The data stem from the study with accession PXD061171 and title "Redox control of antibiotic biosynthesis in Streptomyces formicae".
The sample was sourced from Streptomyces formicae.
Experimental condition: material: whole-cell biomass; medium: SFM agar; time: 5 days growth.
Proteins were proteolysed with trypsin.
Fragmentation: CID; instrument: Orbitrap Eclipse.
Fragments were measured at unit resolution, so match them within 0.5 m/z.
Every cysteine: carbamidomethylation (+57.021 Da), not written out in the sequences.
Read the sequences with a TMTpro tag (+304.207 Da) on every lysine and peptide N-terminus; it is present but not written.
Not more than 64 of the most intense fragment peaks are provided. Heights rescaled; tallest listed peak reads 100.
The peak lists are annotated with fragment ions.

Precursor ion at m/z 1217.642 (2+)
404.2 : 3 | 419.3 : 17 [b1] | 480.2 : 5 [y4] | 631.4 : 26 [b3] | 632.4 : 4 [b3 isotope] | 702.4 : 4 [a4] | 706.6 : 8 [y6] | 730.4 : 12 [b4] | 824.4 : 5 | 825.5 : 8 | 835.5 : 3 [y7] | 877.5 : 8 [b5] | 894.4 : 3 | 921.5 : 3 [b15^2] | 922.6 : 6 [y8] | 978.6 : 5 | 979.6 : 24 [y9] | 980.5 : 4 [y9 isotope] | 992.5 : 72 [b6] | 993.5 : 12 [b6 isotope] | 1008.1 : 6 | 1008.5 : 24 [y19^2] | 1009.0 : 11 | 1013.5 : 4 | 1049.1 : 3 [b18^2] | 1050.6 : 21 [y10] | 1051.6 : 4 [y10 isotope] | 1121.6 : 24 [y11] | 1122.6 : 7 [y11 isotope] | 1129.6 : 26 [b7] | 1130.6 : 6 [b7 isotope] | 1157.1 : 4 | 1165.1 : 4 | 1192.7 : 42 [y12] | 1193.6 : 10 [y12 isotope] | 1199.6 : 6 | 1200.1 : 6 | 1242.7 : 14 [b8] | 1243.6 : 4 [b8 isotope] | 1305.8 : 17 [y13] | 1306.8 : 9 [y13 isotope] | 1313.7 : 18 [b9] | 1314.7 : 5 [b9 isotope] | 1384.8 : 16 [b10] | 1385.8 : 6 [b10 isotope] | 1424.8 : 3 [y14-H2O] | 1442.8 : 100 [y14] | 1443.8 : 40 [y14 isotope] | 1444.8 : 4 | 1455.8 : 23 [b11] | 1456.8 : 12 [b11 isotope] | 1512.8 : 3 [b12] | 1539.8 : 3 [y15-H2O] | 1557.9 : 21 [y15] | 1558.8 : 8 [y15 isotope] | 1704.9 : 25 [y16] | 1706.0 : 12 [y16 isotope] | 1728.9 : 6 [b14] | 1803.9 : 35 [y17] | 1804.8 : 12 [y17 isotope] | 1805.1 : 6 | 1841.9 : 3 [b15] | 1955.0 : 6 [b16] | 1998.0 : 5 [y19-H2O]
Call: NPDVFDHLAAAGSELLAAYR - high
Mods: only the fixed ones
Cleavages seen: 16 of 19
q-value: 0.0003
Source protein: DUF5304 domain-containing protein (KY5_2112c, A0A291Q5Q9)
Organism: Streptomyces formicae
Neutral mass: 2433.269 Da